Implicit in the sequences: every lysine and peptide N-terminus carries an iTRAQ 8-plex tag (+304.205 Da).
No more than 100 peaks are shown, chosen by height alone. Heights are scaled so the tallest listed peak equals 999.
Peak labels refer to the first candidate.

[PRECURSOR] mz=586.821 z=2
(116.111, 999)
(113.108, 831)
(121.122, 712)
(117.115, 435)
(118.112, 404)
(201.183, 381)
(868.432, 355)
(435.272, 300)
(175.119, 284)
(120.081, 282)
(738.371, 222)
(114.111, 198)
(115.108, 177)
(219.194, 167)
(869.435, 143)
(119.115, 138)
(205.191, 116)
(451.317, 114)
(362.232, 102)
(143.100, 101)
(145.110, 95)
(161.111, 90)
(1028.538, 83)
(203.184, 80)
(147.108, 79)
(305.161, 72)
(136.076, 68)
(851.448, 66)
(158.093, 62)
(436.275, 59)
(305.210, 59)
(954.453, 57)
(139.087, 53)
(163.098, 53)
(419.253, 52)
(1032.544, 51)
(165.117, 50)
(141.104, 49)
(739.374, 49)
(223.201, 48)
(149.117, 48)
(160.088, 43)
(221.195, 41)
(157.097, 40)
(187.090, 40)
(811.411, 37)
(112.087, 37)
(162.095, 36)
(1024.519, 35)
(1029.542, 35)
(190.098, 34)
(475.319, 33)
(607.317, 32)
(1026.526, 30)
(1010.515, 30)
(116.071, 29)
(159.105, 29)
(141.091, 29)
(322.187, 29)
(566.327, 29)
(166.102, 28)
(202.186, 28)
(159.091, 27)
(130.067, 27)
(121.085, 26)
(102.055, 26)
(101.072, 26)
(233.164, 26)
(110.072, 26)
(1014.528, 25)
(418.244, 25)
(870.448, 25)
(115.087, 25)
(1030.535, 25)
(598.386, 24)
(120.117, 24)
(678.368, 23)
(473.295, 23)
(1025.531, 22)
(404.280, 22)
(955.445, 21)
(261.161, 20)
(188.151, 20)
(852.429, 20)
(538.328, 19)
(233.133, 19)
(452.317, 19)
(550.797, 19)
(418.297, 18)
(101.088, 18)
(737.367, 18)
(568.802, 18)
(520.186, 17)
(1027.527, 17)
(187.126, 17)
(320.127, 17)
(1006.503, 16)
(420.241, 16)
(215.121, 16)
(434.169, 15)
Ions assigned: 175.119 -> y1, 322.187 -> y2, 435.272 -> y3, 607.317 -> y5, 811.411 -> y7, 362.232 -> b1, 419.253 -> b2, 566.327 -> b3, 738.371 -> b5, 851.448 -> b6, 158.093 -> y1-NH3, 305.161 -> y2-NH3, 418.244 -> y3-NH3, 737.367 -> y6-NH3, 538.328 -> a3, 112.087 -> imm(R-NH3), 305.210 -> whole tag, 113.108 -> reporter ion, 114.111 -> reporter ion, 115.108 -> reporter ion, 116.111 -> reporter ion, 117.115 -> reporter ion, 118.112 -> reporter ion, 119.115 -> reporter ion, 120.117 -> reporter ion, 121.122 -> reporter ion, 436.275 -> y3 iso1, 739.374 -> b5 iso1
Likeliest peptide: GGFGDLFR
Est. probability: 0.99
Mods: only the fixed ones | Calculated mass: 1171.6293 Da | Explained intensity: 59% | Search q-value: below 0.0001 | Order not fixed by the main ion series: G4-D5

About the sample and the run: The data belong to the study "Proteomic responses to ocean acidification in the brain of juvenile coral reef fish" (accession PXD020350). Taxonomy: Acanthochromis polyacanthus. Recorded for this sample: material: whole brain; time: juvenile, 5 weeks old; extract: protein, tryptic peptides, SCX fractionated; mixed channels: control and elevated CO2 (short-term, long-term, inter-generational) for sensitive and tolerant parental phenotypes. The peptides come from proteins digested with trypsin. Instrument for these spectra: Q Exactive HF.